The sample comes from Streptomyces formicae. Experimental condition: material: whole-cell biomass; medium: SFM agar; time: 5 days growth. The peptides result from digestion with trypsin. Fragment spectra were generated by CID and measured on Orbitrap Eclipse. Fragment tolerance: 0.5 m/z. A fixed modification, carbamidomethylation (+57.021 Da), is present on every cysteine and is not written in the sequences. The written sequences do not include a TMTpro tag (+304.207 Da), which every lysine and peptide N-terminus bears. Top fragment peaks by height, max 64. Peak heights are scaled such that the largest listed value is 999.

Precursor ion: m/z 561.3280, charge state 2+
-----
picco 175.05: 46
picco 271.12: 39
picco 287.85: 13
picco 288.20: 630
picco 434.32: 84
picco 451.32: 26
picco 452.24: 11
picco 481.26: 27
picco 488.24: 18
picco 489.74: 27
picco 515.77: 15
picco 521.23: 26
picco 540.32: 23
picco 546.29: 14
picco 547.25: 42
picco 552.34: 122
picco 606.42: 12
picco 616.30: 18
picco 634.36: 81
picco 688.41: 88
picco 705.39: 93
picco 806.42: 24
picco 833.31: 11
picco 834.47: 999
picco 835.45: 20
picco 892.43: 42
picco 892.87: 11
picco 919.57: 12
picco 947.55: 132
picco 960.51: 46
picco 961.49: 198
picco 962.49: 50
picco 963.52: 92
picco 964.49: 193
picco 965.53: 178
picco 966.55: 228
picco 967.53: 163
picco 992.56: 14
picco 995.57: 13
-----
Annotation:
175.05 → y(1) +R
288.20 → y(2) +L
688.41 → y(6)
434.32 → b(1) +E
521.23 → b(2) +S
634.36 → b(3) +I
705.39 → b(4) +A
834.47 → b(5) +E
947.55 → b(6) +L
271.12 → y(2)-NH3
606.42 → a(3)
806.42 → a(5)
552.34 → precursor-H2O^2
835.45 → b(5) iso1
Peptide call: ESIAELR
Match probability: 95%
Molecular formula: C42[13C]7H85N11[15N]2O16; Calculated mass: 1120.6413 Da; Explained intensity: 62%; Backbone bonds with an ion: 6 of 6; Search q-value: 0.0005; Source protein: Oligoribonuclease (orn, A0ABY3WUG0); Species: Streptomyces formicae